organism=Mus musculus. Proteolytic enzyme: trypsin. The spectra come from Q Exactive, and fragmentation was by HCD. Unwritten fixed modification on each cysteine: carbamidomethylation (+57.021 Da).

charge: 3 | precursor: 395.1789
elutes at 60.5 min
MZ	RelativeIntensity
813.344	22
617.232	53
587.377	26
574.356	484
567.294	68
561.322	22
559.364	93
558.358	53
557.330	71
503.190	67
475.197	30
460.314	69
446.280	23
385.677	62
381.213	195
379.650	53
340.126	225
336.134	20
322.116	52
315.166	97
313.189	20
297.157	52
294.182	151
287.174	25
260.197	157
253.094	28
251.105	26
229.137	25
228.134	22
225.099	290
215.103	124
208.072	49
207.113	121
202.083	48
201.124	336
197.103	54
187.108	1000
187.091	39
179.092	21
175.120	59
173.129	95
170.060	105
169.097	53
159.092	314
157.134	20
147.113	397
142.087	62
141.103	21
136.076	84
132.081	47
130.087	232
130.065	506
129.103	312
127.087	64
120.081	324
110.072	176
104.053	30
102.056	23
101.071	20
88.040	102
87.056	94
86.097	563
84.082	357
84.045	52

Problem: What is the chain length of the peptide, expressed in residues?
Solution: Length: 9 residues.

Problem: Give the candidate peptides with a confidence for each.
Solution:
#1 SHDYNWSFK, probability 99%

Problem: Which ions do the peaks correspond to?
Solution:
147.113 y1
84.082 imm K-NH3
120.081 imm F
159.092 imm W
129.103 y1-H2O
225.099 b2
130.087 y1-NH3
340.126 b3
381.213 y3
110.072 imm H
294.182 y2
88.040 imm D
87.056 imm N
136.076 imm Y
567.294 y4
503.190 b4
197.103 a2
617.232 b5
322.116 b3-H2O
475.197 a4

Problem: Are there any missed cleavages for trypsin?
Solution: No.